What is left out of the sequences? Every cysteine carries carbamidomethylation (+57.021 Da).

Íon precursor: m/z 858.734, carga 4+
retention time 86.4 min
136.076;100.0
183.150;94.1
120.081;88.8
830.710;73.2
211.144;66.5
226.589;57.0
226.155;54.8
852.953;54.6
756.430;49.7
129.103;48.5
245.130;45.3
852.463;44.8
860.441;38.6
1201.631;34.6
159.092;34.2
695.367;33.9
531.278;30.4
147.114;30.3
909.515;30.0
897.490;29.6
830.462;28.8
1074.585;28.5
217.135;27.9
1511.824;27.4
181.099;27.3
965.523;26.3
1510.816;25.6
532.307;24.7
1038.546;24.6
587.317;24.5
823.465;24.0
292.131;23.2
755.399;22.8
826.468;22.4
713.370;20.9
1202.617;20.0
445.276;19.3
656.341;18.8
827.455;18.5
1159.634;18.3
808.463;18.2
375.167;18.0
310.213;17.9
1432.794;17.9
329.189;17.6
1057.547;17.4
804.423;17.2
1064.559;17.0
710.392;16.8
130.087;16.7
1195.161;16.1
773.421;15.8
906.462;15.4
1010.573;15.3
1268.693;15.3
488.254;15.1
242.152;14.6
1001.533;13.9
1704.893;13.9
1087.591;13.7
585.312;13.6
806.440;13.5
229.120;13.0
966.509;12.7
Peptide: LPPFITNLFAFLQPKPPPATIDAN[Deamidated]APKPTGEK
Certainty: fair, 70%
Precursor neutral mass: 3430.907 Da
Annotation: 147.114 y1, 531.278 y5, 756.430 y7, 827.455 y8, 804.423 y16 2+, 1704.893 y17, 852.953 y17 2+, 965.523 y19 2+, 1159.634 y22 2+, 773.421 y22 3+, 1195.161 y23 2+, 1268.693 y24 2+, 1432.794 y27 2+, 1074.585 y30 3+, 211.144 b2, 129.103 y1-H2O, 130.087 y1-NH3, 183.150 a2, 120.081 Imm-F

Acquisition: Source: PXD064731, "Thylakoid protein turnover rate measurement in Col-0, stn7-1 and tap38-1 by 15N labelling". The sample analysed here came from Arabidopsis thaliana. Recorded for this sample: strain: Col-0; genotype: wild type; treatment: 15N metabolic labelling. Digestion protease: trypsin. Mass spectrometer Orbitrap Exploris 240, fragmentation HCD.